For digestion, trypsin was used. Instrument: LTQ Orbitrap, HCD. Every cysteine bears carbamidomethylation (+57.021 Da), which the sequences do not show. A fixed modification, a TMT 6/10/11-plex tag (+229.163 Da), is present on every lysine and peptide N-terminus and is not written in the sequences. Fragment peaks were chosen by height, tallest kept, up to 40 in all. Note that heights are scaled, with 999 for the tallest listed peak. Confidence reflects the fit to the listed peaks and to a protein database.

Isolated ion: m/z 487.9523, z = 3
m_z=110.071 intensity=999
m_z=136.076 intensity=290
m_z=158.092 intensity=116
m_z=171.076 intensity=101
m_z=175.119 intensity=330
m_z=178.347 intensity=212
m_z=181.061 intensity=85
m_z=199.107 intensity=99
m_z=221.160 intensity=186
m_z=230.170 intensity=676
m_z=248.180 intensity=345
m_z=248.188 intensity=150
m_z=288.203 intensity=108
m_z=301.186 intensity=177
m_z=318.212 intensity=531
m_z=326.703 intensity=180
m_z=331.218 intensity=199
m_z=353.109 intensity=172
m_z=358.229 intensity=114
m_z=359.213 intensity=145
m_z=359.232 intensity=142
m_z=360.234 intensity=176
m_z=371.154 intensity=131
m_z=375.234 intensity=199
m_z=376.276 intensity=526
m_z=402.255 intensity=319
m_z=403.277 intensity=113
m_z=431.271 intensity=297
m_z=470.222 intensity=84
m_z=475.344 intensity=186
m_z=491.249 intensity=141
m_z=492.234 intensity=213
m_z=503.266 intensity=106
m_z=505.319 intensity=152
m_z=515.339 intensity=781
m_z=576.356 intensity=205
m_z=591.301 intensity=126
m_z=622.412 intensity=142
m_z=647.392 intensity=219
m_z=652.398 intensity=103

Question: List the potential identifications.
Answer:
1) TALHYAAEK (99%)

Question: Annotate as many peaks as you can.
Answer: 376.276 is y1+; 505.319 is y2+; 576.356 is y3+; 647.392 is y4+; 331.218 is b1+; 402.255 is b2+; 515.339 is b3+; 652.398 is b4+; 326.703 is b4++; 110.071 is imm H; 136.076 is imm Y; 230.170 is tag ion